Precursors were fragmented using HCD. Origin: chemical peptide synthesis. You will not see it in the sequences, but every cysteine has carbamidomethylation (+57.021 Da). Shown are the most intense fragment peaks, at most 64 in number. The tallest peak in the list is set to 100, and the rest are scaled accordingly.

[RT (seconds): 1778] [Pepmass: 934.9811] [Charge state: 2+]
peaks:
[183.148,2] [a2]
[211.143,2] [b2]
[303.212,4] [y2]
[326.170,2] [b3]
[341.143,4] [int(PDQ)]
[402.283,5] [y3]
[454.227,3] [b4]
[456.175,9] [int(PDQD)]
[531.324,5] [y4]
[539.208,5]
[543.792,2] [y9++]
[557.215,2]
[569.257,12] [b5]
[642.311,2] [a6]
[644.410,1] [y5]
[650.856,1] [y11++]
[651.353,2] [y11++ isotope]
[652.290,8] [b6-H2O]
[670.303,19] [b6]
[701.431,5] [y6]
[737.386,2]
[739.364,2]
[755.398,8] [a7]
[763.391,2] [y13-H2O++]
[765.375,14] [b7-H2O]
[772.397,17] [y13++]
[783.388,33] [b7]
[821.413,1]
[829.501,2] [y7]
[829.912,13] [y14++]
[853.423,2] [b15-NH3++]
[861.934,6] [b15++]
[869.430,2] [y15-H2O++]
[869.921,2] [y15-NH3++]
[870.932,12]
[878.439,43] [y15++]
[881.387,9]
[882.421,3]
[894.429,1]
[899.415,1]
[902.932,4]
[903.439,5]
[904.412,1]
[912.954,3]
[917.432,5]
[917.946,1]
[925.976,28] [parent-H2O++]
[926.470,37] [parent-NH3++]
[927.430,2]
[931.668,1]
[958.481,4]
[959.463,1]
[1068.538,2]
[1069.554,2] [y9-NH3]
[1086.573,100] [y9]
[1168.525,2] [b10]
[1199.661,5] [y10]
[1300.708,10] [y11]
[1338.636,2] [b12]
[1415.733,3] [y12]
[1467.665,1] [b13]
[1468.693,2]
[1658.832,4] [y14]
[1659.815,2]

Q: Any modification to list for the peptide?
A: Modifications to report: none.

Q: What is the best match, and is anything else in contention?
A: IPDQDTIPCQGIEVRK
ID confidence: very strong, 99%

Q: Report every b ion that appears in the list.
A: b2, b3, b4, b5, b6, b7, b10, b12, b13 and b15.

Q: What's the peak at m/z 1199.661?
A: The ion y10 accounts for m/z 1199.661: the last 10 residues (IPCQGIEVRK), charge 1+.

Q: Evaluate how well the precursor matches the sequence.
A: The calculated value is m/z 934.9804, and the resulting error is +0.8 ppm.

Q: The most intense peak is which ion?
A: The m/z 1086.573 peak is y9, meaning the last 9 residues (PCQGIEVRK), charge 1+.